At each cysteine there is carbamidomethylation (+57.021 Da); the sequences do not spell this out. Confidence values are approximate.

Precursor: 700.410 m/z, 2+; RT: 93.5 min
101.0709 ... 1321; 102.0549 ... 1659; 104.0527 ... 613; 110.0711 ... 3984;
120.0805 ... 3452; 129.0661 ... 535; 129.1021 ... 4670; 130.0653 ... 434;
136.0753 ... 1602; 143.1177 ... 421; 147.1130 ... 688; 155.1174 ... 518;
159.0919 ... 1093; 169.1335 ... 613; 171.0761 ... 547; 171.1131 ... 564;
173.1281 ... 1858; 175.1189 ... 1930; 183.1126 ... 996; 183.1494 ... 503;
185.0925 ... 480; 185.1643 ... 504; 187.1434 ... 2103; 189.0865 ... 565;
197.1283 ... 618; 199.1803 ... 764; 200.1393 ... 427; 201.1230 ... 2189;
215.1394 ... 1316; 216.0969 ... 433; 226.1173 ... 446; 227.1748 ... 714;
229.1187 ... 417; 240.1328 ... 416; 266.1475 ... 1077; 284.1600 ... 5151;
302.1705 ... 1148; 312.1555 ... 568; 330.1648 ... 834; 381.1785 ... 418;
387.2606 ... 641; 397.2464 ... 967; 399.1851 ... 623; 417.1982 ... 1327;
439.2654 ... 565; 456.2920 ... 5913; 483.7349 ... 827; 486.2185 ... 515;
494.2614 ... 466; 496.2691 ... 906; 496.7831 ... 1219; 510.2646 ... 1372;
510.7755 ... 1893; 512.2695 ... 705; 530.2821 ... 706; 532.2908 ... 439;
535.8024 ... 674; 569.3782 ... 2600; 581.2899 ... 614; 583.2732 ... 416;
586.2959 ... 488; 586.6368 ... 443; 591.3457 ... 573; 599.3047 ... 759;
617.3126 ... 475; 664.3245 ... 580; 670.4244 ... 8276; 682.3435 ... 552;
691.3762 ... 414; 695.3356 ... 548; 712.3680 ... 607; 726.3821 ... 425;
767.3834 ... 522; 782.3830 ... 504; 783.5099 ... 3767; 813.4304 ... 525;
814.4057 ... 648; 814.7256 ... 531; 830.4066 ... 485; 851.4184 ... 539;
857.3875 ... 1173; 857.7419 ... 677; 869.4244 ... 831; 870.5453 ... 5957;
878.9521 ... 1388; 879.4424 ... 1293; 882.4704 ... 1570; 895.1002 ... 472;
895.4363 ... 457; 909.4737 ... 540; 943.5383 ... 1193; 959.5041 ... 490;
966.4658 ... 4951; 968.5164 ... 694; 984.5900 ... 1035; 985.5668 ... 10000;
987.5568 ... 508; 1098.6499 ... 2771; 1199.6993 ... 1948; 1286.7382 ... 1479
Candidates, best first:
1. ISTLN[Deamidated]SLTLPALR	very high, 99%
Mods: deamidation on N5
Bond coverage: 10 of 12
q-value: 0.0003
Order not fixed by the main ion series: P10-L12
Marked peaks: {"171.08": "int. ST-H2O", "173.13": "a2", "175.12": "y1", "183.11": "b2-H2O", "187.14": "int. TL-CO", "189.09": "int. ST", "197.13": "int. TL-H2O", "201.12": "b2", "215.14": "int. TL", "229.12": "int. LN[Deamidated]", "284.16": "b3-H2O", "302.17": "b3", "312.16": "int. TLN[Deamidated]-H2O", "330.16": "int. TLN[Deamidated]", "397.25": "b4-H2O", "417.20": "int. STLN[Deamidated]", "439.27": "y4-NH3", "456.29": "y4", "512.27": "b5-H2O", "530.28": "b5", "569.38": "y5", "591.35": "y11-H2O^2", "599.30": "b6-H2O", "617.31": "b6", "670.42": "y6", "783.51": "y7", "813.43": "b8-H2O", "870.55": "y8", "985.57": "y9", "1098.65": "y10", "1199.70": "y11", "1286.74": "y12"}

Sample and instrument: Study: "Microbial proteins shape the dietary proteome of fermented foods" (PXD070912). The sample: material: tempeh; extract: SDS lysate, S-Trap tryptic peptides. enzyme=trypsin. Fragmentation by HCD; spectra measured on Orbitrap Exploris 480.